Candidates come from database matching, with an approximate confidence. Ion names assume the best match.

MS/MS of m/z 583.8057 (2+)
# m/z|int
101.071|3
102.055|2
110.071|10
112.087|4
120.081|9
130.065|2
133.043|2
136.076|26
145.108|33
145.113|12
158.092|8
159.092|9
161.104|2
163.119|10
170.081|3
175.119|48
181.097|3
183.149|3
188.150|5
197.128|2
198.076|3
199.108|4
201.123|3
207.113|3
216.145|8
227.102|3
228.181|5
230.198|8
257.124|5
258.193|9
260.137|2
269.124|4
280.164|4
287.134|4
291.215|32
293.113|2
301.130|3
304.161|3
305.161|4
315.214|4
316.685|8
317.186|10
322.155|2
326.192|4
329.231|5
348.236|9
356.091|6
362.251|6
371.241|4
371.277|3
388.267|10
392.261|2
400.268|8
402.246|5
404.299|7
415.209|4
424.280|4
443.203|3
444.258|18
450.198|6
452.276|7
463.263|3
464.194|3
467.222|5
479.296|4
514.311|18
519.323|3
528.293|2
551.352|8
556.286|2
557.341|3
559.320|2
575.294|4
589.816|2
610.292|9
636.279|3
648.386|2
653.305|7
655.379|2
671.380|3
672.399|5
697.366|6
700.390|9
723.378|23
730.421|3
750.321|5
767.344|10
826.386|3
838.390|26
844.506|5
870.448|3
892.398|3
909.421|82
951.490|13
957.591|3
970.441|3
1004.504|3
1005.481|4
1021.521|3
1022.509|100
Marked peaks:
102.055,imm(E)
112.087,imm(R-NH3)
136.076,imm(Y)
145.108,tag ion
158.092,y1-NH3
159.092,imm(W)
175.119,y1
230.198,a1
257.124,internal AAN
258.193,b1
287.134,y2-NH3
304.161,y2
329.231,b2
400.268,b3
443.203,internal AANW
450.198,y3-NH3
464.194,internal NWY
467.222,y3
514.311,b4
575.294,precursor-NH3 2+
636.279,y4-NH3
653.305,y4
672.399,a5
700.390,b5
750.321,y5-NH3
767.344,y5
838.390,y6
892.398,y7-NH3
909.421,y7
Leading candidate: (+144.10)-IAANWYER
Estimated probability: 0.99
Monoisotopic mass: 1165.6002 Da; Precursor mass error: -2.9 ppm; Share of listed intensity explained: 43%; Bonds covered: 7 of 7; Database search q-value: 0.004; Protein: NADH dehydrogenase [ubiquinone] iron-sulfur protein 3, mitochondrial (Ndufs3, Q9DCT2); Protein's organism: Mus musculus; Order taken from the database: none

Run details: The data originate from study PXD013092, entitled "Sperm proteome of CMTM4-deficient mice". The sample under study is from Mus musculus. Recorded for this sample: material: sperm; itraq mix: Cmtm4 knockout and wild type. Cleaved with trypsin. Spectra were acquired on Q Exactive.